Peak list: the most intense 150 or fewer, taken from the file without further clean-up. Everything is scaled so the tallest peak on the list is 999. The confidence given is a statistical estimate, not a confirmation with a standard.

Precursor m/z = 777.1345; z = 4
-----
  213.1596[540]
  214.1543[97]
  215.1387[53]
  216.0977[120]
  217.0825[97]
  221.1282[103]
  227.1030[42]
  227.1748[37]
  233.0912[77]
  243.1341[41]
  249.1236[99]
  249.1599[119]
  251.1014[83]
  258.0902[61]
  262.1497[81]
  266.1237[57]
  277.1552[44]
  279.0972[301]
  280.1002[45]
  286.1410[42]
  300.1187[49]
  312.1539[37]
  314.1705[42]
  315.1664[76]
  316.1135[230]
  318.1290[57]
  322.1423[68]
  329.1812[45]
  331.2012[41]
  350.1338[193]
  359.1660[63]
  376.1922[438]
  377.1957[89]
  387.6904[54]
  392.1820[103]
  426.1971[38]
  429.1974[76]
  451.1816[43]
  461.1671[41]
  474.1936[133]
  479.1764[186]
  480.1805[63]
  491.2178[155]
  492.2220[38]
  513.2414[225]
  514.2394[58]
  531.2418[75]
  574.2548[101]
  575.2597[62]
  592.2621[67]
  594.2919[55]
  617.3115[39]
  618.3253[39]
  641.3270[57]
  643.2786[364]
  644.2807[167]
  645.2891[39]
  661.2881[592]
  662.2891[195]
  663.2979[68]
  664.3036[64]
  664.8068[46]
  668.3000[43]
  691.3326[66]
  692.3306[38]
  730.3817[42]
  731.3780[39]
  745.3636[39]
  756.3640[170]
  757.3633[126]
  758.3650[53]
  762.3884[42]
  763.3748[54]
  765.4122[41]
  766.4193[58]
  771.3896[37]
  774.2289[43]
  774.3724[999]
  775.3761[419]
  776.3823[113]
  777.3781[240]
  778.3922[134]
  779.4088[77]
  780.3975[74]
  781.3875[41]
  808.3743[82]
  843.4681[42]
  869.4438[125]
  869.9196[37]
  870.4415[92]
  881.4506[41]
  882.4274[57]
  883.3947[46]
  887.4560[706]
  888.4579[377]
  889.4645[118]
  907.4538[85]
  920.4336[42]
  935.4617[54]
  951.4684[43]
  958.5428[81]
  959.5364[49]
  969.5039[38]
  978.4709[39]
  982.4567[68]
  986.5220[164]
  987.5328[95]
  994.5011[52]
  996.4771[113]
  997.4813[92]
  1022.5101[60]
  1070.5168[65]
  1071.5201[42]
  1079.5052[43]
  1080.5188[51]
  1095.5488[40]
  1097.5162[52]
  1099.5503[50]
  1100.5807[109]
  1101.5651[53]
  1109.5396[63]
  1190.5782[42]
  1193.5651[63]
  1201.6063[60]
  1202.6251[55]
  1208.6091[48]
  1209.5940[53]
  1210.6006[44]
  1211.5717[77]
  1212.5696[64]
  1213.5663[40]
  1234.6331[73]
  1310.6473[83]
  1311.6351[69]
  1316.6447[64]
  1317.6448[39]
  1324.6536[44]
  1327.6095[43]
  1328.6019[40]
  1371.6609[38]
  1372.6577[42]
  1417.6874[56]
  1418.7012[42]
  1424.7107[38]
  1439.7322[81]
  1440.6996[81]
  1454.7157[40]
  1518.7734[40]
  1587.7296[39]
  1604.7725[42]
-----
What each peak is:
- 262.1497: y2
- 376.1922: y3
- 491.2178: y4
- 935.4617: y8
- 213.1596: b2
- 691.3326: b6
- 1454.7157: b12
- 771.3896: b13(2+)
- 359.1660: y3-NH3
- 474.1936: y4-NH3
- 774.3724: y14-NH3(2+)
- 978.4709: y17-H2O(2+)
- 762.3884: b13-H2O(2+)
- 920.4336: b16-NH3(2+)
- 300.1187: internal TDT-H2O
- 314.1705: internal AEI
- 315.1664: internal QSV
- 316.1135: internal DAE
- 318.1290: internal TDT
- 329.1812: internal ISQ
- 350.1338: internal YDA
- 392.1820: internal LYD
- 429.1974: internal DAEI
- 479.1764: internal YDAE
- 377.1957: y3 iso1
- 480.1805: internal YDAE iso1
- 492.2220: y4 iso1
- 692.3306: b6 iso1
Match: VLYDAEISQIH(cam)QSVTDTNVILSMDNSR (prob. 0.15); else VLYDAEISQIHQSVTD(cam)TNVILSMDNSR (prob. 0.10)
Localization is not certain.

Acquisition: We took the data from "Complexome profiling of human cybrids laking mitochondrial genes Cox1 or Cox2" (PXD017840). The sample was sourced from Homo sapiens. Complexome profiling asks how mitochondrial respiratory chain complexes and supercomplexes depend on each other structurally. Recorded for this sample: run type: fraction series; strain: 143B osteosarcoma-derived cybrid; genotype: lacking mitochondrial MT-CO2 (Cox2); extract: blue-native gel slice, in-gel tryptic digest; fraction: 31. Proteolysis: trypsin. Note that the data were acquired on Q Exactive with HCD fragmentation.